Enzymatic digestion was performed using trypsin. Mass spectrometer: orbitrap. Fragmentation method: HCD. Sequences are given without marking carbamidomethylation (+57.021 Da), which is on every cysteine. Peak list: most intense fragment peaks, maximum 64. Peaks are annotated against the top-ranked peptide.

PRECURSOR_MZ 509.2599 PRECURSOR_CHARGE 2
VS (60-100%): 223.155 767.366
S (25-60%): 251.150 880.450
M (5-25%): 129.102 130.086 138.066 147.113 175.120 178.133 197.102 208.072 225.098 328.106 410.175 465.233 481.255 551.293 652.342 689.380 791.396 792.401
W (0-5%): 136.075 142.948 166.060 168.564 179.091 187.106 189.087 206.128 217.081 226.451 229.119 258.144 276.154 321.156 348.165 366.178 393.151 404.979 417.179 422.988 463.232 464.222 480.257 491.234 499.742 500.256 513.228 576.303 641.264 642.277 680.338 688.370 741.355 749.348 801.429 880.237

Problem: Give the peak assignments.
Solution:
y1	175.120
y4	480.257
y5	551.293
y5++	276.154
y6	652.342
y7	767.366
y8	880.450
b2	251.150
b3	366.178
b7	680.338
y2-NH3	321.156
y4-NH3	463.232
y7-H2O	749.348
b3-H2O	348.165
a2	223.155
p-H2O++	500.256
int(DT-CO)	189.087
int(DT)	217.081
int(ID)	229.119
immonium Y	136.075

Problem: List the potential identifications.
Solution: {"HIDTAAAYR": "99%"}

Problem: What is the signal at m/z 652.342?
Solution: At m/z 652.342 the ion is y6, which denotes the last 6 residues (TAAAYR), charge 1+.